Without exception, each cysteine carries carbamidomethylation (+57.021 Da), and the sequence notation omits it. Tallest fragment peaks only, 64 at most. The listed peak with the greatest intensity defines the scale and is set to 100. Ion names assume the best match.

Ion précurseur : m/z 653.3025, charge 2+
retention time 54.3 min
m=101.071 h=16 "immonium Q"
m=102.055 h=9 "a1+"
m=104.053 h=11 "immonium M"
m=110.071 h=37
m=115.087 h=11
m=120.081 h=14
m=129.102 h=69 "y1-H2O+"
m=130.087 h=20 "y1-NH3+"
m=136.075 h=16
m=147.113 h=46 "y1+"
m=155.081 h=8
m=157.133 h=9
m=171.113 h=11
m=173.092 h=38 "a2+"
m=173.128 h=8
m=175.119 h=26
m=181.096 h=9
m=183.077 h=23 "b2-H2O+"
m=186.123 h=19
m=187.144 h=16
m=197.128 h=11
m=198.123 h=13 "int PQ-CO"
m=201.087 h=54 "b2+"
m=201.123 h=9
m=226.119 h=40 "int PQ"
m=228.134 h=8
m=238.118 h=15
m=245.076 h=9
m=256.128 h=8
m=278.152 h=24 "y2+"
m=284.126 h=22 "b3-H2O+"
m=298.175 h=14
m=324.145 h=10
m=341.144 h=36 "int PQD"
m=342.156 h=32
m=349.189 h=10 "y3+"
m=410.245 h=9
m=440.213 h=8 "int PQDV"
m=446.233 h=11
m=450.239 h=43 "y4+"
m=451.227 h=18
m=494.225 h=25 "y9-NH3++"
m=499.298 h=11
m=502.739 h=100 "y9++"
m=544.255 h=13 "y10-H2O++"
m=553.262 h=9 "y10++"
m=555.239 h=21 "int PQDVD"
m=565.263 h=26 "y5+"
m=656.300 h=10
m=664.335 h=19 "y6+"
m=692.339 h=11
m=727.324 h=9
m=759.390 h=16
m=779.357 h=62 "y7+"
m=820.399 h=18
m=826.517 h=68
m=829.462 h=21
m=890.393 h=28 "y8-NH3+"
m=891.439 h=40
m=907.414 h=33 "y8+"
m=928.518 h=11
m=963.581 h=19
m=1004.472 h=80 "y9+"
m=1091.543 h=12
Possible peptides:
1. EATPQDVDTAMK [high, 99%]
Precursor mass error: -1.1 ppm
Share of listed intensity explained: 60%
Bonds covered: 10 of 11
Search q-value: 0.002
Observed mass: 1304.590 Da
Peptide ends: one end was not made by the enzyme
Order not fixed by the main ion series: E1-A2

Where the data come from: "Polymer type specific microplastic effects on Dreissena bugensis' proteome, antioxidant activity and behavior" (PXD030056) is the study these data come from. Species sampled: Dreissena rostriformis bugensis. Sample details: material: digestive gland. The protease here was trypsin. Measurements were performed with Q Exactive HF-X as the instrument.